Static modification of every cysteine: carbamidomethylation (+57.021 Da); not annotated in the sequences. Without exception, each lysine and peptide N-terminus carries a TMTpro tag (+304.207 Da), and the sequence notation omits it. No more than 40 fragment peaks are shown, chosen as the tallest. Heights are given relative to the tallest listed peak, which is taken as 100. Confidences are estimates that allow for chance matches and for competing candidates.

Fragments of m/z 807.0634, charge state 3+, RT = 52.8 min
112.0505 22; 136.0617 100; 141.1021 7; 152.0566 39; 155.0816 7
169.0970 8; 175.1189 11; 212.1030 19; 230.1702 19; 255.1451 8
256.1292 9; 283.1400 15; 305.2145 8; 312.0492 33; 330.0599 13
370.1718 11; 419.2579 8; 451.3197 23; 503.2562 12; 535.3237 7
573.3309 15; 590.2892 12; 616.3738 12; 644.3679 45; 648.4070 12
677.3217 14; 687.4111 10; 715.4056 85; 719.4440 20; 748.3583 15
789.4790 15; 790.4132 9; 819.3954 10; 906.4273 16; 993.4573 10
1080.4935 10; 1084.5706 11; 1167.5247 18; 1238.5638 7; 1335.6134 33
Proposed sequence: GGPGAAPGGASPASSSSAASSPSSGR
ID confidence: confident, 99%
Modified residues: only the fixed ones
Formula: C91[13C]7H160N30[15N]2O39
Calculated monoisotopic mass: 2418.1696 Da
Precursor mass error: -0.5 ppm
Cleavages seen: 16 of 25
Protein: Krueppel-like factor 16 (KLF16, Q9BXK1)
Protein positions: 89-114
Stretches of unproven order: G1-G2, P3-G4, P7-S11, P22-G25
Peak assignments: 715.4056 [b6] | 644.3679 [b5] | 1335.6134 [y15] | 212.1030 [internal GPG] | 1167.5247 [y13] | 906.4273 [y10] | 573.3309 [b4] | 283.1400 [internal GPGA] | 748.3583 [y8] | 677.3217 [y7] | 616.3738 [a5] | 590.2892 [y6] | 503.2562 [y5] | 370.1718 [internal PGGAS] | 175.1189 [y1] | 1084.5706 [b11] | 819.3954 [y9] | 1080.4935 [y12] | 687.4111 [a6] | 993.4573 [y11] | 256.1292 [internal ASP] | 169.0970 [internal AP] | 305.2145 [whole tag] | 419.2579 [b2] | 1238.5638 [y14] | 155.0816 [internal GP] | 141.1021 [internal AP-CO]

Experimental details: Sample species: Homo sapiens. The peptides come from proteins digested with trypsin. Measured on Orbitrap Exploris 480 (HCD).